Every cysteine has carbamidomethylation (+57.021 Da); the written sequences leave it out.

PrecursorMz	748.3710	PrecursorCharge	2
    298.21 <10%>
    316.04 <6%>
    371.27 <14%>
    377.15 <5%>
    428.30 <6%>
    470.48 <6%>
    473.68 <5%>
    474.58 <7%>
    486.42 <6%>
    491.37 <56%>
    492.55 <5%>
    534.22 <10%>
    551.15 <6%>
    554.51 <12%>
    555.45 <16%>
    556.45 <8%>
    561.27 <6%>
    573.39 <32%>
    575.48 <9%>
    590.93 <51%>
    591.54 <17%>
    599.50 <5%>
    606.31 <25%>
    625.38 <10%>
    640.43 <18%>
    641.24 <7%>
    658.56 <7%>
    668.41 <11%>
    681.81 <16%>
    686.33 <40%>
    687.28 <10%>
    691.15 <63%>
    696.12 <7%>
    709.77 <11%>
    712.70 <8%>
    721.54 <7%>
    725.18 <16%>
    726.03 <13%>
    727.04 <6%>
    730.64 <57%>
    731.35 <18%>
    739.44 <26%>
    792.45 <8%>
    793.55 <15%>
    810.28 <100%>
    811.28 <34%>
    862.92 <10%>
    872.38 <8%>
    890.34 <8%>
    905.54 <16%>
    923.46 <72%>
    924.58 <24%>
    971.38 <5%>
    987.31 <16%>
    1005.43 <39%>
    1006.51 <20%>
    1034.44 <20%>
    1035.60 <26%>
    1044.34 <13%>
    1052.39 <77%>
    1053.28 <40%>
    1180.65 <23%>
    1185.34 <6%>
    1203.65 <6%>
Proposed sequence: DTVKEIGFDNTEK
Confidence in the match: near certain, 99%
Modified residues: none
Matched intensity: 67%
Bond coverage: 8 of 12
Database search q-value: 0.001
Order not shown by the fragments: G7-F8, N10-K13
Peaks accounted for: 298.21 is b3-H2O, 316.04 is b3, 491.37 is y4, 492.55 is y4 13C, 555.45 is b5-H2O, 573.39 is b5, 590.93 is y10²⁺, 606.31 is y5, 640.43 is y11²⁺, 668.41 is b6-H2O, 686.33 is b6, 687.28 is b6 13C, 691.15 is y12²⁺, 739.44 is p-H2O²⁺, 792.45 is y7-H2O, 810.28 is y7, 811.28 is y7 13C, 872.38 is b8-H2O, 890.34 is b8, 923.46 is y8, 924.58 is y8 13C, 1005.43 is b9, 1006.51 is b9 13C, 1034.44 is y9-H2O, 1052.39 is y9, 1053.28 is y9 13C, 1180.65 is y10, 1203.65 is b11-NH3

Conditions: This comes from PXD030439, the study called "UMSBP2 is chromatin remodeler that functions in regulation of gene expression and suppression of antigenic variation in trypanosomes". Sample: Trypanosoma brucei. Protease: trypsin. Spectra were acquired by CID fragmentation; the instrument was LTQ Orbitrap. The fragment scans are low resolution (about ±0.5 m/z).